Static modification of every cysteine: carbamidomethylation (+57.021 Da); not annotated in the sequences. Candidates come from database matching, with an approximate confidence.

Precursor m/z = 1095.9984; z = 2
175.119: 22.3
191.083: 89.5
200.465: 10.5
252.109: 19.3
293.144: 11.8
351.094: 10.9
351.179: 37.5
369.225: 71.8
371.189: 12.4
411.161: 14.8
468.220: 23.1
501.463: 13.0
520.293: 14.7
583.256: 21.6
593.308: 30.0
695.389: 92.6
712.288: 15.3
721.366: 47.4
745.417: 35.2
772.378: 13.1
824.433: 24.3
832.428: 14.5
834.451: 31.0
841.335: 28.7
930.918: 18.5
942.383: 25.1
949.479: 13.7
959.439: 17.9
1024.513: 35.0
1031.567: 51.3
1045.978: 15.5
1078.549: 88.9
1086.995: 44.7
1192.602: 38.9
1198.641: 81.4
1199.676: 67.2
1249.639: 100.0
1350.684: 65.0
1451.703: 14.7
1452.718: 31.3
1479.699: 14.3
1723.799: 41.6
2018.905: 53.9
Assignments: 175.119 is y1; 369.225 is y3; 411.161 is int(TGHD); 468.220 is b5; 583.256 is b6; 695.389 is y7; 712.288 is b7; 824.433 is y8; 841.335 is b8; 930.918 is y18^2; 942.383 is b9; 959.439 is y19^2; 1024.513 is y10; 1086.995 is parent-18^2; 1192.602 is y12; 1249.639 is y13; 1350.684 is y14; 1479.699 is y15; 1723.799 is y17; 2018.905 is y20
Candidate: TATGHDEETGPAAEEPASAPPR - 0.99
Chemical formula: C90H139N27O37 | Intensity explained: 50% | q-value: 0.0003 | Species: Streptomyces rimosus | Order not shown by the fragments: T1-A2, P11-A12, A13-E14, P16-A19

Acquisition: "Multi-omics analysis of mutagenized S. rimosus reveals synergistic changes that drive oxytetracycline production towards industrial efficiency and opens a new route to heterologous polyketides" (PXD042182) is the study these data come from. Biological source: Streptomyces rimosus subsp. rimosus. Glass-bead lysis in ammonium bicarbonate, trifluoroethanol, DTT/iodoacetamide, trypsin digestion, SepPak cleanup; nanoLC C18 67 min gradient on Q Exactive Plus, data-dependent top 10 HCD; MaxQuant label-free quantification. Conditions of this sample: material: cells. The peptides come from proteins digested with trypsin. Where isotope peaks gave a fragment's charge, it was converted to its singly charged m/z.